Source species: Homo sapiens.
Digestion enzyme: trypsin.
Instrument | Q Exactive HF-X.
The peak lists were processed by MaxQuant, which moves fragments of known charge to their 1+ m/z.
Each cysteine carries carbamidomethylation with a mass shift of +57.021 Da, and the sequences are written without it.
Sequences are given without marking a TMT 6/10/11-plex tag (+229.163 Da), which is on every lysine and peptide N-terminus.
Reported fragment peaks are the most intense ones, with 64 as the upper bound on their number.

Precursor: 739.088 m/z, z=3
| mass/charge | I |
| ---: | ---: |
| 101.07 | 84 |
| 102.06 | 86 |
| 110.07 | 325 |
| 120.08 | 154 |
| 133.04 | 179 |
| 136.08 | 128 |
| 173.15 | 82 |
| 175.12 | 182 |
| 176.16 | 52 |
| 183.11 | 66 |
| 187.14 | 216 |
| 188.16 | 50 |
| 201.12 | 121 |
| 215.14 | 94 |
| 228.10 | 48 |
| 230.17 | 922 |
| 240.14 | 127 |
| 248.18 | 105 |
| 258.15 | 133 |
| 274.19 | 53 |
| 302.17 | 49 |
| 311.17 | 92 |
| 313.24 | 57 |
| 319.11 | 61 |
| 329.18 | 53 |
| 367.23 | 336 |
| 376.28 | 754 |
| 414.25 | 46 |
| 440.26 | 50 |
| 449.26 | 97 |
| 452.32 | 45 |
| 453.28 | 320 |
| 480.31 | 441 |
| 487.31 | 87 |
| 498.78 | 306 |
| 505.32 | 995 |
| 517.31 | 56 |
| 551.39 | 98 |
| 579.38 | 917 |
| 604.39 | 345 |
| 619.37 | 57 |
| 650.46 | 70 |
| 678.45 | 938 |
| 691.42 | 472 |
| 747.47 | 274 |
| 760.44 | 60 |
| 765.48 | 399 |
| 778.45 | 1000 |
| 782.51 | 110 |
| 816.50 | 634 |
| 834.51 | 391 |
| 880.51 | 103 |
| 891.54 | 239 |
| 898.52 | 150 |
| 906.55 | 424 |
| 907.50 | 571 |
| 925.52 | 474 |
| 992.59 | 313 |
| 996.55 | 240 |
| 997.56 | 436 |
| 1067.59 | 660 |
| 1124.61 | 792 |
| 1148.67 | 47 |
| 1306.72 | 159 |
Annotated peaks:
376.28: y1
505.32: y2
604.39: y3
691.42: y4
778.45: y5
891.54: y6
992.59: y7
1148.67: y9
367.23: b1
480.31: b2
579.38: b3
678.45: b4
765.48: b5
925.52: b6
996.55: b7
498.78: b7++
1067.59: b8
1124.61: b9
487.31: y2-H2O
760.44: y5-H2O
747.47: b5-H2O
907.50: b6-H2O
1306.72: b11-H2O
452.32: a2
551.39: a3
650.46: a4
183.11: int VT-H2O
187.14: int TI-CO
201.12: int VT
215.14: int TI
240.14: int GVT-H2O
258.15: int GVT
302.17: int TIS
319.11: int SCA
329.18: int AGVT
102.06: E immonium
110.07: H immonium
133.04: C(cam) immonium
230.17: intact tag
Interpretation: HIVVSCAAGVTISSVEK
Match confidence: near certain, 99%
Alternative assignments: none in contention
Calculated monoisotopic mass: 2214.2448 Da
Explained intensity: 77%
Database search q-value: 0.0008
From protein: Pyrroline-5-carboxylate reductase 2 (PYCR2, Q96C36)
Position in protein: 90-106
Protein's organism: Homo sapiens
Residues the ladder does not order: none